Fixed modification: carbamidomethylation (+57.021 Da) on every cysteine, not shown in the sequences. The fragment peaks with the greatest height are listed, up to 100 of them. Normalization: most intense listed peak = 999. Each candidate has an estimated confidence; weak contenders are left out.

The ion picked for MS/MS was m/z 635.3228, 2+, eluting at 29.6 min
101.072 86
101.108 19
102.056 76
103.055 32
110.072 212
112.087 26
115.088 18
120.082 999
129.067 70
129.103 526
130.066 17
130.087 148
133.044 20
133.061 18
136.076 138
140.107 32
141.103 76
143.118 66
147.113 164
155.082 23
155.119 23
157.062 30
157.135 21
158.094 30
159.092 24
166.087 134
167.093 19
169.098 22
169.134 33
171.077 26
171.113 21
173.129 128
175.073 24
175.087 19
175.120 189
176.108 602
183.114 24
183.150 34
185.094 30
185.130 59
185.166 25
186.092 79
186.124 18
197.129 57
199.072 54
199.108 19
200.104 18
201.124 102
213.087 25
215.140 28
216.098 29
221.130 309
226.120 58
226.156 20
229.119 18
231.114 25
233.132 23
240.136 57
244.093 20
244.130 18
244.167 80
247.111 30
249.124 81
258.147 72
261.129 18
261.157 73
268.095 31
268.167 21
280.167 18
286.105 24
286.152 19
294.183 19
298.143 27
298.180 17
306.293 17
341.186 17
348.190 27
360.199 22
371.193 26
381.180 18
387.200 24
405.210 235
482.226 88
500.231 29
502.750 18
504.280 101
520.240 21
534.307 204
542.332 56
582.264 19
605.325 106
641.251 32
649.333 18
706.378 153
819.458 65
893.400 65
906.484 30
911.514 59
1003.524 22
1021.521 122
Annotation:
| m/z | ion |
|---|---|
| 101.108 | imm. K |
| 120.082 | imm. F |
| 129.103 | y(1)-H2O |
| 130.087 | y(1)-NH3 |
| 147.113 | y(1) |
| 221.130 | a(2) |
| 231.114 | b(2)-H2O |
| 240.136 | internal TVG-H2O |
| 244.130 | y(2)-NH3 |
| 249.124 | b(2) |
| 258.147 | internal TVG |
| 261.157 | y(2) |
| 348.190 | y(3) |
| 387.200 | y(4)-H2O |
| 405.210 | y(4) |
| 502.750 | y(10)-NH3++ |
| 504.280 | y(5) |
| 605.325 | y(6) |
| 706.378 | y(7) |
| 819.458 | y(8) |
| 1021.521 | y(10) |
Likeliest peptide: FTN(deam)SLTTVGSNK
Probability correct: 0.99
Alternative assignments: none found
Modifications: deamidation on N3
Molecular formula: C54H88N14O21
Matched intensity: 45%
Backbone bonds with an ion: 9 of 11
Protein: Protein NOXP20 (FAM114A1, Q8IWE2)
Neutral mass: 1268.631 Da
Stretches of unproven order: F1-T2, N3-S4

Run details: The analysed material came from Homo sapiens. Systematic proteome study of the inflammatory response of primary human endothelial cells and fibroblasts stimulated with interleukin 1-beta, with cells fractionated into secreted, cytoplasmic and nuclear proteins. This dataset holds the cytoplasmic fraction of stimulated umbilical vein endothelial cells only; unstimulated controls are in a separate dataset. Conditions of this sample: strain: HUVEC (primary human umbilical vein endothelial cells); material: endothelial cells; treatment: interleukin 1-beta; extract: cytoplasmic fraction; method: Q Exactive, data-dependent acquisition, label-free. Cleaved with trypsin. These are HCD spectra.